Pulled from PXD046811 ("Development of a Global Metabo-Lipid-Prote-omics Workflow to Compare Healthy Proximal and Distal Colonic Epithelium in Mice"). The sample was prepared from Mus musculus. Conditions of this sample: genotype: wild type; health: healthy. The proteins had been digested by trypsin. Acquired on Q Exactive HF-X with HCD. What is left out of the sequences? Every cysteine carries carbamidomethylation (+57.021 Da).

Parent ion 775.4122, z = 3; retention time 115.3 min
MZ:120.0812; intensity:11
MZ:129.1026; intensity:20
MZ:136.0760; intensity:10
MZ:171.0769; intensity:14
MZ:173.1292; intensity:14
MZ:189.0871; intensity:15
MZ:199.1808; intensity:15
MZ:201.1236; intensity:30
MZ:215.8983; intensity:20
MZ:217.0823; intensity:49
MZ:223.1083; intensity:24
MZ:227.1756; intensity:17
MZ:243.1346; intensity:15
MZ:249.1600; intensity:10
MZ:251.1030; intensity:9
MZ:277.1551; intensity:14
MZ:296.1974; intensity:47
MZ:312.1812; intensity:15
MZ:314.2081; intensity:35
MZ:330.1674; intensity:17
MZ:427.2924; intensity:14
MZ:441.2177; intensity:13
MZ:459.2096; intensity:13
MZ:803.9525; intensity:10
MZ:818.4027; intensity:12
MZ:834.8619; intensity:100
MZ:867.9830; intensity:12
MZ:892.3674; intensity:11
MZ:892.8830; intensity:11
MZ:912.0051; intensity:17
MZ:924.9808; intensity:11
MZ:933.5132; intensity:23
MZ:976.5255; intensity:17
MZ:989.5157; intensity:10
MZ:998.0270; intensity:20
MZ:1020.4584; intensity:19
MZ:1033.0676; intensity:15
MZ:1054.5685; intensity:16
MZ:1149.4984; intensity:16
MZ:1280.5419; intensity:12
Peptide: TDLEMQIESLKEELAYLK[+43.0058]K 0.15; else TDLEMQIESLKEELAYLKK[+43.0058] 0.10; else TDLEMQIESLK[+43.0058]EELAYLKK 0.05
Marked peaks for the first candidate: 129.1026 [y1-H2O], 136.0760 [Imm-Y], 189.0871 [a2], 217.0823 [b2], 330.1674 [b3], 459.2096 [b4], 803.9525 [y13++], 867.9830 [y14++], 924.9808 [y15-NH3++], 933.5132 [y15++], 989.5157 [y16-NH3++], 998.0270 [y16++], 1054.5685 [y17++]